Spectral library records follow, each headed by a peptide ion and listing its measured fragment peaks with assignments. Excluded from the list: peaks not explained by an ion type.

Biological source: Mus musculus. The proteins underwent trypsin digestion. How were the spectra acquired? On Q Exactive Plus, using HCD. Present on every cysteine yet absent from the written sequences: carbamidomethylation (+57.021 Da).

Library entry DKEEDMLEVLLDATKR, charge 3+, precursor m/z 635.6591
175.119 39 y1+
201.124 29 int(EV-CO)
226.118 17 b2-H2O+
229.118 22 int(EV)
244.130 8 b2+
303.213 6 y2+
352.207 8 y6++
404.259 7 y3+
475.299 54 y4+
590.326 93 y5+
617.238 6 b5+
703.410 100 y6+
748.280 23 b6+
816.492 68 y7+
861.367 21 b7+
915.564 37 y8+
990.405 50 b8+
1044.607 21 y9+
1089.475 35 b9+
Estimated probability: 0.99

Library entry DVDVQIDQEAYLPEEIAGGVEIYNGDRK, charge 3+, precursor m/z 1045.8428
215.102 51 b2+
228.134 14 int(VQ)
303.213 26 y2+
330.129 100 b3+
343.162 18 int(DVQ)
356.145 21 int(PEE)
401.204 15 a4+
429.197 26 b4+
444.172 18 int(DQEA)
469.228 12 int(LPEE)
557.254 21 b5+
670.343 13 b6+
752.368 21 y6+
865.455 15 y7+
873.936 43 y16++
930.486 12 y17++
994.493 14 y8+
1150.578 13 y10+
1167.559 11 y21-NH3++
1207.603 29 y11+
1233.601 13 y22++
1278.644 29 y12+
1729.840 10 y16-NH3+
1746.868 94 y16+
1859.941 11 y17+
1860.931 16 y17+ iso1
Estimated probability: 0.99

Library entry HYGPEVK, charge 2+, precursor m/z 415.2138
70.066 68 Imm-P
72.081 84 Imm-V
84.045 21 Imm-E-H2O
84.081 94 Imm-K-NH3
102.055 21 Imm-E
110.072 89 Imm-H
129.102 100 y1-H2O+
130.086 49 y1-NH3+
136.076 41 Imm-Y
147.113 60 y1+
246.181 23 y2+
273.134 19 a2+
301.129 24 b2+
358.150 8 b3+
584.244 13 b5+
692.358 10 y6+
Estimated probability: 0.99

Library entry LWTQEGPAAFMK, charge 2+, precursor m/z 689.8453
101.071 29 Imm-Q
120.081 87 Imm-F
129.102 77 y1-H2O+
130.086 38 y1-NH3+
147.113 77 y1+
159.091 61 Imm-W
272.176 61 a2+
278.152 26 y2+
300.168 47 b2+
425.214 46 y3+
664.347 28 y6+
721.377 74 y7+
850.412 47 y8+
961.440 27 y9-NH3+
1079.516 100 y10+
Estimated probability: 0.99